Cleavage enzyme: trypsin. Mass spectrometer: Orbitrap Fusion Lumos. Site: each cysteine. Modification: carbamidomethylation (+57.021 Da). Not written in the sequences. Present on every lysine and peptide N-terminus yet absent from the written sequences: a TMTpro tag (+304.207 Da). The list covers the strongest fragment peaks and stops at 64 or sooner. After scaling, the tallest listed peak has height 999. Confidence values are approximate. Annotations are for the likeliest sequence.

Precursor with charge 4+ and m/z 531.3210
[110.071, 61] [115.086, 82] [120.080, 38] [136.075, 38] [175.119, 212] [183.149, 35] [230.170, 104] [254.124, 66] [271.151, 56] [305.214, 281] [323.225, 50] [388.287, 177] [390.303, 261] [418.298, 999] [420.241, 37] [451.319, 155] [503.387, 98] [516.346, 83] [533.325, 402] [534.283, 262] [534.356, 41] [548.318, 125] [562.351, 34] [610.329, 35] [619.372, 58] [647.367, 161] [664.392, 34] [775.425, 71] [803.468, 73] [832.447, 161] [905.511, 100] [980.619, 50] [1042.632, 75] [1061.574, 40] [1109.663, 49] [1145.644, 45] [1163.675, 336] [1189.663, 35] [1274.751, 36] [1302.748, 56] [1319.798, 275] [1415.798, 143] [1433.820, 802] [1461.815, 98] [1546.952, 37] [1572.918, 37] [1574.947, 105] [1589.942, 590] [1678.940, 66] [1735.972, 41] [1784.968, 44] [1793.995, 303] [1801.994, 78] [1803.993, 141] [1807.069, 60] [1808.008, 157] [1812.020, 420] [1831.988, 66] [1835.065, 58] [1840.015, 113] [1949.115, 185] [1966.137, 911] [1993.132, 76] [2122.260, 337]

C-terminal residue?
Arginine, written R.

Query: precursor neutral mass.
Multiplying (m/z − 1.00728) by 4 gives a neutral mass of 2121.255 Da.

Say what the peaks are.
| m/z | ion |
|---|---|
| 175.119 | y_1+ +R |
| 548.318 | y_4+ +PYI |
| 980.619 | y_5+ +K |
| 1109.663 | y_6+ +E |
| 1319.798 | y_8+ +PL |
| 1589.942 | y_10+ +NR |
| 418.298 | b_1+ +I |
| 533.325 | b_2+ +D |
| 647.367 | b_3+ +N |
| 803.468 | b_4+ +R |
| 1574.947 | b_8+ |
| 1835.065 | b_10+ +PY |
| 1572.918 | y_10-NH3+ |
| 390.303 | a_1+ |
| 619.372 | a_3+ |
| 1546.952 | a_8+ |
| 1807.069 | a_10+ |
| 2122.260 | p+ |
| 136.075 | imm. Y |
| 305.214 | intact tag |

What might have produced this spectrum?
1. IDNRPLEKPYIR (confident)

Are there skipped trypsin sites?
Count: 0.

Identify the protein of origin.
Protein PRRC2C (Prrc2c, Q3TLH4), residues 1286 to 1297.

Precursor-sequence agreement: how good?
The theoretical value, m/z 531.3212, yields a relative error of -0.3 ppm.

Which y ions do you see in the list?
y1, y4, y5, y6, y8 and y10.